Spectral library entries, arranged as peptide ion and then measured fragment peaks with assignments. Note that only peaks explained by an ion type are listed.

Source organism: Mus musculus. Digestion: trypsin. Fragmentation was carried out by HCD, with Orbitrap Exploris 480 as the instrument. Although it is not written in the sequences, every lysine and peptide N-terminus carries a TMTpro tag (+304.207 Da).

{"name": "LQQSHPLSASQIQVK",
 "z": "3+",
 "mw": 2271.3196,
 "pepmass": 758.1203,
 "peak_mz": [183.150, 211.145, 216.099, 235.121, 242.152, 280.168, 298.178, 305.216, 329.184, 369.216, 374.169, 390.306, 418.301, 440.755, 449.760, 451.323, 456.248, 498.287, 546.361, 550.392, 554.829, 584.308, 589.341, 598.345, 624.859, 625.360, 633.865, 634.366, 646.425, 660.442, 661.423, 668.375, 668.877, 674.420, 677.382, 678.452, 732.405, 732.906, 733.458, 741.412, 741.912, 743.442, 761.453, 791.537, 797.952, 798.455, 870.518, 880.502, 898.513, 902.570, 919.597, 1006.628, 1077.665, 1108.655, 1147.675, 1164.699, 1165.702, 1374.837, 1375.841],
 "int": [26, 17, 11, 7, 5, 12, 22, 14, 4, 12, 5, 9, 33, 21, 62, 97, 7, 13, 38, 71, 29, 13, 30, 16, 13, 18, 8, 11, 7, 12, 28, 19, 23, 49, 19, 72, 14, 22, 13, 14, 19, 29, 100, 41, 6, 8, 40, 16, 80, 7, 11, 19, 10, 5, 4, 14, 15, 15, 18],
 "annotation": ["internal PL-CO", "internal PL", "internal QS", "internal HP", "internal QI", "internal PLS-H2O", "internal PLS", "cleaved tag", "internal SQI", "internal PLSA", "internal SASQ", "a1", "b1", "b5-H2O²⁺", "b5²⁺", "y1", "internal PLSAS", "b6²⁺", "b2", "y2", "b7²⁺", "internal PLSASQ", "b8-H2O²⁺", "b8²⁺", "b9-H2O²⁺", "b9-H2O²⁺ isotope", "b9²⁺", "b9²⁺ isotope", "a3", "y3-H2O", "y3-NH3", "b10-H2O²⁺", "b10-H2O²⁺ isotope", "b3", "b10²⁺", "y3", "b11-H2O²⁺", "b11-H2O²⁺ isotope", "a4", "b11²⁺", "b11²⁺ isotope", "b4-H2O", "b4", "y4", "b12²⁺", "b12²⁺ isotope", "a5", "b5-H2O", "b5", "y5-NH3", "y5", "y6", "y7", "b7", "y8-NH3", "y8", "y8 isotope", "y10", "y10 isotope"]}
Est. probability: 0.99

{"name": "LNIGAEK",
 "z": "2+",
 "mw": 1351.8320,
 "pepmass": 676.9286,
 "peak_mz": [200.141, 228.136, 305.216, 390.306, 418.301, 451.323, 504.351, 532.345, 562.355, 580.367, 617.435, 645.430, 651.404, 667.924, 668.416, 702.452, 708.426, 745.495, 773.490, 821.511, 874.539, 902.533, 918.529, 935.556],
 "int": [3, 5, 37, 33, 69, 54, 10, 100, 5, 29, 30, 50, 23, 4, 10, 30, 90, 7, 28, 29, 5, 23, 4, 44],
 "annotation": ["internal NI-CO", "internal NI", "cleaved tag", "a1", "b1", "y1", "a2", "b2", "y2-H2O", "y2", "a3", "b3", "y3", "precursor-H2O²⁺", "precursor-NH3²⁺", "b4", "y4", "a5", "b5", "y5", "a6", "b6", "y6-NH3", "y6"]}
Est. probability: 0.99

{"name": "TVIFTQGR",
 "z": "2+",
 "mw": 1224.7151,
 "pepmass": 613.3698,
 "peak_mz": [120.082, 158.094, 175.120, 215.115, 232.142, 305.217, 343.174, 360.202, 406.265, 444.223, 461.250, 461.278, 477.338, 487.322, 505.334, 591.292, 604.362, 608.319, 618.419, 721.403, 737.496, 765.489, 820.474, 848.528, 866.539],
 "int": [60, 26, 96, 17, 19, 13, 18, 19, 41, 12, 17, 6, 8, 7, 71, 18, 9, 21, 100, 18, 10, 45, 39, 11, 20],
 "annotation": ["imm(F)", "y1-NH3", "y1", "y2-NH3", "y2", "cleaved tag", "y3-NH3", "y3", "b1", "y4-NH3", "y4", "internal VIFT", "a2", "b2-H2O", "b2", "y5-NH3", "precursor-H2O²⁺", "y5", "b3", "y6", "a4", "b4", "y7", "b5-H2O", "b5"]}
Est. probability: 0.99